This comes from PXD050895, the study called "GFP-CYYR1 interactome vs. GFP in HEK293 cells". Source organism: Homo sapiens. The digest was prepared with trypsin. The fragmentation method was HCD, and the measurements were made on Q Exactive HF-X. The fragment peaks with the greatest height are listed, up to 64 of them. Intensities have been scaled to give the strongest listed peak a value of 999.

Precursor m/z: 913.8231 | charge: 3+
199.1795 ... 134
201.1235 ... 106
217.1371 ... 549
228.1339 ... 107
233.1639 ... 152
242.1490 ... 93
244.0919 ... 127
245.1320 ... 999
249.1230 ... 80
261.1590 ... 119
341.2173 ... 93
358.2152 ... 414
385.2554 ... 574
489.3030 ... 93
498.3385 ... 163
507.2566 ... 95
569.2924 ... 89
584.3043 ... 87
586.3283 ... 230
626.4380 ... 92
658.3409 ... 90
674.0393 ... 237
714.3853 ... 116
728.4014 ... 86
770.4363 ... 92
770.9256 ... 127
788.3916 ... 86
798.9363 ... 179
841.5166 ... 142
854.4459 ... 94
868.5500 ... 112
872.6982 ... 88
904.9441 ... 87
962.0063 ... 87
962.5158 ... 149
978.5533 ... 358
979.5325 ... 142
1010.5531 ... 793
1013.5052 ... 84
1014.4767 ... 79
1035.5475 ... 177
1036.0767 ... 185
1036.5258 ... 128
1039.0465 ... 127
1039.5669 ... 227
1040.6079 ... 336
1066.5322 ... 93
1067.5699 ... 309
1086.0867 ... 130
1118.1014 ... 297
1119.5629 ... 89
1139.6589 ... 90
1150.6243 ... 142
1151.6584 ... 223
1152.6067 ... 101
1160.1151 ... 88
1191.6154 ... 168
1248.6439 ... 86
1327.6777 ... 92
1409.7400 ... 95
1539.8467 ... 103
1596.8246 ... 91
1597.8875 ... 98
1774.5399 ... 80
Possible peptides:
  IMLFTGGPPTQGPGM(ox)VVGDELKIPIR [0.99]
Modifications: oxidation on M15; Precursor error: -0.9 ppm; Explained intensity: 59%; Organism: Homo sapiens
Peak annotations: b2 at 245.1320; y19 2+ at 1010.5531; y3 at 385.2554; a2 at 217.1371; b3 at 358.2152; y19-CH4SO 2+ at 978.5533; y9 at 1040.6079; y21 2+ at 1067.5699; y22 2+ at 1118.1014; y15 2+ at 798.9363; y23 2+ at 1191.6154; y4 at 498.3385; LF-CO internal at 233.1639; y18 2+ 13C at 962.5158; y22-CH4SO 2+ at 1086.0867; y20 2+ at 1039.0465; LF internal at 261.1590; y7 at 868.5500; y14 at 1539.8467; y16-NH3 2+ at 854.4459; y14 2+ at 770.4363; y5 at 626.4380; y10 at 1139.6589; y18 2+ at 962.0063; FT internal at 249.1230